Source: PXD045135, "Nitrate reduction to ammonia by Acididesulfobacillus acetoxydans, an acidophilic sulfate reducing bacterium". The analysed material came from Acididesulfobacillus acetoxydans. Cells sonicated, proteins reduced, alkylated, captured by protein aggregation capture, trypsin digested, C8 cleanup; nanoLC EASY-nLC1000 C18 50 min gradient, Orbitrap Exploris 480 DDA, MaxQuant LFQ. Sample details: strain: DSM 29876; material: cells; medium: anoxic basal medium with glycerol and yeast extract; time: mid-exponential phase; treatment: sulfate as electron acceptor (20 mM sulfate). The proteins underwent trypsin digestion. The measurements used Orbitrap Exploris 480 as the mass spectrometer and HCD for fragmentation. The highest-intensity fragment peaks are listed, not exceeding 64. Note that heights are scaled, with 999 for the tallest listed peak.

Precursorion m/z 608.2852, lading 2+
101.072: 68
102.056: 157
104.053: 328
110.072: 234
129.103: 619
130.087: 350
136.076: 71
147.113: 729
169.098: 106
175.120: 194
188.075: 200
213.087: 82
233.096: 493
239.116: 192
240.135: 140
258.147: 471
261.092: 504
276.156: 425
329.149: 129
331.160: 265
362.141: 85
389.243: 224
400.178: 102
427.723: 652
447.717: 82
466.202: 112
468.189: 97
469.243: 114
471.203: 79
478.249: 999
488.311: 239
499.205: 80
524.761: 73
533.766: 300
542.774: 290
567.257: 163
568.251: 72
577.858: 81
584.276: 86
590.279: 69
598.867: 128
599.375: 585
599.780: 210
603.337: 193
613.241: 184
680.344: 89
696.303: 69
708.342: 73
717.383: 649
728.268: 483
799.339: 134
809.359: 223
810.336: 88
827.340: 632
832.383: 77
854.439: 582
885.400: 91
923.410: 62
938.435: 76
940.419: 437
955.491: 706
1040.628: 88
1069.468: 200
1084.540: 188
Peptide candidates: {"TEIGSAYM[+15.9949]AEK": "highly likely, 90%"}
PTMs: oxidation on M8; Molecular formula: C51H82N12O20S; Matched intensity: 26%; Cleavages seen: 3 of 10; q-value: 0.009; Protein match: Cell shape-determining protein MreB (mreB, A0A8S0W1K4); Residues: 210-220; Protein's organism: Acididesulfobacillus acetoxydans; Measured neutral mass: 1214.556 Da; Stretches of unproven order: T1-A6, Y7-A9
Assignments: {"immonium E": 102.056, "immonium M": 104.053, "y1-H2O": 129.103, "y1-NH3": 130.087, "immonium Y": 136.076, "y1": 147.113, "b2-H2O": 213.087, "y2-H2O": 258.147, "y2": 276.156, "y5^2": 329.149, "parent-NH3^2": 599.780, "b9": 940.419, "b10": 1069.468}